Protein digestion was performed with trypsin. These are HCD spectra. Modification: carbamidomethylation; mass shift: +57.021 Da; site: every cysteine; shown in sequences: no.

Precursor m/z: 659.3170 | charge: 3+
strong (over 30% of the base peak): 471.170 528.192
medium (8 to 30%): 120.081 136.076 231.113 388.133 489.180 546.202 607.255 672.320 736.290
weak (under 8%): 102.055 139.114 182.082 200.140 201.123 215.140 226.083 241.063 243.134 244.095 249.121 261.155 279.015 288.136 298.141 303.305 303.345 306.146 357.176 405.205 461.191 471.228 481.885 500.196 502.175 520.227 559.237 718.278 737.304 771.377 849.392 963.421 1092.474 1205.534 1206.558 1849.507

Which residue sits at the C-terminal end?
Lysine, i.e. K.

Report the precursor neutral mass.
Result 1974.929 Da; calc: (m/z − 1.00728) × 3.

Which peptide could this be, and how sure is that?
1. DSLENLVLENIESDEEK (confidence 0.99)

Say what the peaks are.
102.055 immonium E, 298.141 b3-H2O+, 405.205 y3+, 520.227 y4+, 559.237 b5+, 607.255 y5+, 672.320 b6+, 718.278 y6-H2O+, 736.290 y6+, 771.377 b7+, 849.392 y7+, 963.421 y8+, 1092.474 y9+, 1205.534 y10+

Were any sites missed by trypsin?
Zero.

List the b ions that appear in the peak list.
b5, b6 and b7.

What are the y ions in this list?
y3, y4, y5, y6, y7, y8, y9 and y10.